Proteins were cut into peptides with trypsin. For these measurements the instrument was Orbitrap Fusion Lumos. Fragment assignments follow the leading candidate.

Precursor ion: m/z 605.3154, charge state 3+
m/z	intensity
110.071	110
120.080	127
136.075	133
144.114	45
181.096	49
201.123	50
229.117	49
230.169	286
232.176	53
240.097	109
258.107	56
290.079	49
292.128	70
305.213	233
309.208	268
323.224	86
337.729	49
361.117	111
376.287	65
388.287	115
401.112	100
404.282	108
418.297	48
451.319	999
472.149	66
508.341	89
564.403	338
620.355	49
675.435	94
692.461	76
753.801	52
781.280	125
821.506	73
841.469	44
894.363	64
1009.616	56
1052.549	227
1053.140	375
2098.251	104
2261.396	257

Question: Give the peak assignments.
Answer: 136.075 is immonium Y; 292.128 is b2; 305.213 is cleaved tag; 361.117 is internal C[Carbamidomethyl]EA; 451.319 is y1; 564.403 is y2; 675.435 is y3-NH3; 692.461 is y3; 781.280 is b6; 821.506 is y4; 894.363 is b7

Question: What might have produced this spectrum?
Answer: YQEC[Carbamidomethyl]EALVEQLK[TMTpro], high

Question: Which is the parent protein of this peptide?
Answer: Isoform 2 of Inhibitor of nuclear factor kappa-B kinase-interacting protein (Ikbip, Q9DBZ1-2), residues 97 to 108.

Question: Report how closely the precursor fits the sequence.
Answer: Computed m/z 605.3157, giving -0.5 ppm error.

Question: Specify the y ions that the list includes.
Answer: y1, y2, y3 and y4.